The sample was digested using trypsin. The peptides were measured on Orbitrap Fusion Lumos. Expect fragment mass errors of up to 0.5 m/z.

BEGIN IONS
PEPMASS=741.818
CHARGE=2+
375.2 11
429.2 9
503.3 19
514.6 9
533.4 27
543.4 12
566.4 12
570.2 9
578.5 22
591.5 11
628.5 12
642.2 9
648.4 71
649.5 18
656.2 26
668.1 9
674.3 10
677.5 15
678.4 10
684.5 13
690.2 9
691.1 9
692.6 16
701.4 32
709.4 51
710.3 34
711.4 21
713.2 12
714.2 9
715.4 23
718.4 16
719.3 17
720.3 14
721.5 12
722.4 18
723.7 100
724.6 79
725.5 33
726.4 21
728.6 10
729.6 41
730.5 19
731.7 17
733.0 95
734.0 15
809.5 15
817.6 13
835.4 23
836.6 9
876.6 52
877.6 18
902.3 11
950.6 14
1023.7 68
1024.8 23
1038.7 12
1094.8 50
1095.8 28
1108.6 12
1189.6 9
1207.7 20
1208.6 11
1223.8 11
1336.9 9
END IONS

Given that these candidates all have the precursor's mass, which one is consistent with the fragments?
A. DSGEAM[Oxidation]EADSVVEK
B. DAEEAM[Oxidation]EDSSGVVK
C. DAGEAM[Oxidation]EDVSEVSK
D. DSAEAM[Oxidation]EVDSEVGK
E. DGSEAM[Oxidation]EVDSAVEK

(E)
Tally of matched b and y ions: 9 for A, 5 for B, 6 for C, 3 for D and 14 for E.

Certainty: confident, 99%
Peak annotations: y3+ 375.2 | y5+ 533.4 | y6+ 648.4 | y6+ 13C 649.5 | y12++ 656.2 | y13++ 684.5 | b7-H2O+ 718.4 | prec-H2O++ 733.0 | b8+ 835.4 | y8+ 876.6 | y8+ 13C 877.6 | b9+ 950.6 | y9+ 1023.7 | y9+ 13C 1024.8 | y10+ 1094.8 | y10+ 13C 1095.8 | b11+ 1108.6 | b12-H2O+ 1189.6 | b12+ 1207.7 | b12+ 13C 1208.6 | y11+ 1223.8